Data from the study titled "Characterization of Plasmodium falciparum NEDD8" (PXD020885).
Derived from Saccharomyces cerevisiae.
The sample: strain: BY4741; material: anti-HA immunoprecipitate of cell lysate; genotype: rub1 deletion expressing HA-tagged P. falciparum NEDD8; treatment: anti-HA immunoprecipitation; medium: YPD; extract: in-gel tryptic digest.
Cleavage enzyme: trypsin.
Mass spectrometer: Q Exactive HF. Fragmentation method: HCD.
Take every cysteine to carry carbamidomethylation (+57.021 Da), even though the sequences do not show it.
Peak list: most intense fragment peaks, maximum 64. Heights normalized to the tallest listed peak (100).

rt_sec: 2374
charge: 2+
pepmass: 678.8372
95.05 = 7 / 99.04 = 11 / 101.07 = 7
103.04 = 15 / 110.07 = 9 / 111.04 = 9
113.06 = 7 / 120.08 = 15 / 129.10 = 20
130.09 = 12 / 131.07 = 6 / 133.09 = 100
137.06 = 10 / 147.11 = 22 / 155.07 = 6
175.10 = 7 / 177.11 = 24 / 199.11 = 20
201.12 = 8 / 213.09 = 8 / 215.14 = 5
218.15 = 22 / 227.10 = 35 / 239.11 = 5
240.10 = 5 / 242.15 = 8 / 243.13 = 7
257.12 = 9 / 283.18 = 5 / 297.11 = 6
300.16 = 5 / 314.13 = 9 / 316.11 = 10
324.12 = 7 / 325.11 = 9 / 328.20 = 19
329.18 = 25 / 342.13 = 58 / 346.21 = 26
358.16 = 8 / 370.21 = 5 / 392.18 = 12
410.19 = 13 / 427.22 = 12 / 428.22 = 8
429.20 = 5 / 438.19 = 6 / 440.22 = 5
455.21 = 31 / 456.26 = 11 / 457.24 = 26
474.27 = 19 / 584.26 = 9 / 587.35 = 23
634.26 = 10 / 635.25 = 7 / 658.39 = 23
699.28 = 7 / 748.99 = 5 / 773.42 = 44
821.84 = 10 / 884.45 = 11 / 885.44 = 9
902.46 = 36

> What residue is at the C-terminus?
That is lysine (K).

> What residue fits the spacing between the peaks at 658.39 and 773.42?
Between the peaks lies a gap of 115.03, matching aspartate (D), for which the residue mass is 115.03.

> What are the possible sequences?
IEDPEDPAASKGK, secure

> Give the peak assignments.
129.10  y1-H2O
130.09  y1-NH3
147.11  y1
215.14  a2
243.13  b2
324.12  EDP-H2O internal
342.13  EDP internal
358.16  b3
427.22  a4
455.21  b4
584.26  b5
658.39  y7
699.28  b6
773.42  y8
884.45  y9-H2O
885.44  y9-NH3
902.46  y9

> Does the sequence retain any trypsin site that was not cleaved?
1 missed: after K11.

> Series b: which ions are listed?
b2, b3, b4, b5 and b6.